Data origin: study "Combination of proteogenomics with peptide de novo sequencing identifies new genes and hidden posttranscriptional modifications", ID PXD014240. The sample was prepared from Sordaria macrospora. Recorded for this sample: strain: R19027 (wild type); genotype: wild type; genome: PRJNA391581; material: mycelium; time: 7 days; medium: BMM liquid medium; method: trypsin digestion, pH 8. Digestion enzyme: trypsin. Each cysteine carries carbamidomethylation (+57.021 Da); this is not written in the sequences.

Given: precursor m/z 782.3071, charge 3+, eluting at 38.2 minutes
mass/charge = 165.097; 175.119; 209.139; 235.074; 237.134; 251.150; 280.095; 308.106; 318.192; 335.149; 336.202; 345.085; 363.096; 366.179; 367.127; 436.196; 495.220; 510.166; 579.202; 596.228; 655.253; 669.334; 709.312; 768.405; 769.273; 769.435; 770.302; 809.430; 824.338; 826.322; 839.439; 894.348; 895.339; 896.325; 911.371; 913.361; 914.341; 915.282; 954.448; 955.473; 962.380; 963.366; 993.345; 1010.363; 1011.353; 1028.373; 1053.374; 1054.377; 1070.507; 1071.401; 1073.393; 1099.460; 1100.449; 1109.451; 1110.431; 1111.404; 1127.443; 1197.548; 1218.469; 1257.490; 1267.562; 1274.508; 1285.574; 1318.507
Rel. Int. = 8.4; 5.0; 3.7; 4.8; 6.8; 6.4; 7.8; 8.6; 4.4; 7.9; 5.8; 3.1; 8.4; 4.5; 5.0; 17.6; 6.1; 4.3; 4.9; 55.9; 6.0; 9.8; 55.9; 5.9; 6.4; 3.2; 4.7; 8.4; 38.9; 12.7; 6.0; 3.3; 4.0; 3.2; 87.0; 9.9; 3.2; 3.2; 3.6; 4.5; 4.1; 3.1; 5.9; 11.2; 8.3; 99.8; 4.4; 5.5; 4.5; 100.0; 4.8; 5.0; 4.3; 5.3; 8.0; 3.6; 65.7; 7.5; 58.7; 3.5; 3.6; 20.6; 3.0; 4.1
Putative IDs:
* IHDECNGSDVFCSDICTCR (confidence 99%)
Modified residues: only the fixed ones; Monoisotopic mass: 2343.8977 Da; Precursor error: +0.8 ppm; Share of listed intensity explained: 79%; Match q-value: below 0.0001; From protein: GTP cyclohydrolase II (SMACR_07018, A0A8S8ZCW7); Location: 333-351; Measured neutral mass: 2343.899 Da; Residues the ladder does not order: I1-H2, N6-G7, S8-D9
Labelled peaks:
y1: 175.119
b2: 251.150
int. FC: 308.106
y2: 335.149
int. CSD-H2O: 345.085
int. CSD: 363.096
b3: 366.179
y3: 436.196
b4: 495.220
int. FCSD: 510.166
y4-NH3: 579.202
y4: 596.228
b5: 655.253
y5: 709.312
y6: 824.338
b7: 826.322
y7-NH3: 894.348
b8-H2O: 895.339
b8-NH3: 896.325
y7: 911.371
b9-H2O: 1010.363
b9-NH3: 1011.353
b9: 1028.373
y8-NH3: 1054.377
y8: 1071.401
b10: 1127.443
y9: 1218.469
b11-NH3: 1257.490
b11: 1274.508